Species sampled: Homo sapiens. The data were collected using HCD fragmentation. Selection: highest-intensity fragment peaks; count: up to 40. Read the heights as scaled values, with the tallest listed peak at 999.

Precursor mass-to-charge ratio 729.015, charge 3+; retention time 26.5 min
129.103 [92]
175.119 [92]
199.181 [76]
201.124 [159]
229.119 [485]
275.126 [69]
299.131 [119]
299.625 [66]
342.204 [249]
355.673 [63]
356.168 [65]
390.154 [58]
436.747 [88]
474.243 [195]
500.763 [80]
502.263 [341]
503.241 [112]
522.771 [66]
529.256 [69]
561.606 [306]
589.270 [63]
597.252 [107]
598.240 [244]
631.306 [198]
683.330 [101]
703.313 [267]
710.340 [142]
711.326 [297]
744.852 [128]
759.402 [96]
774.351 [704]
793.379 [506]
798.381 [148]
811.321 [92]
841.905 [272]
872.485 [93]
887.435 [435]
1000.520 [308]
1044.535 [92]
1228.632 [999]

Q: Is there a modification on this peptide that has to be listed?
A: Modifications to report: none.

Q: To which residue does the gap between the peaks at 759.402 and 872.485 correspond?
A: gap=113.083; residue=leucine or isoleucine (L/I); residue mass=113.084

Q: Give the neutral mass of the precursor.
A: Computed: 2184.023 Da. Method: (m/z − 1.00728) × 3.

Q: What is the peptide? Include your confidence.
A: HHDLPPGGSQDGDLKEPTER
Match confidence: confident, 99%

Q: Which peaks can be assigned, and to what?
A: 175.119 y1, 275.126 b2, 390.154 b3, 436.747 y7^2, 502.263 y4, 503.241 b4, 522.771 y9^2, 631.306 y5, 683.330 y19^3, 744.852 y14^2, 759.402 y6, 793.379 y15^2, 841.905 y16^2, 872.485 y7, 1044.535 y9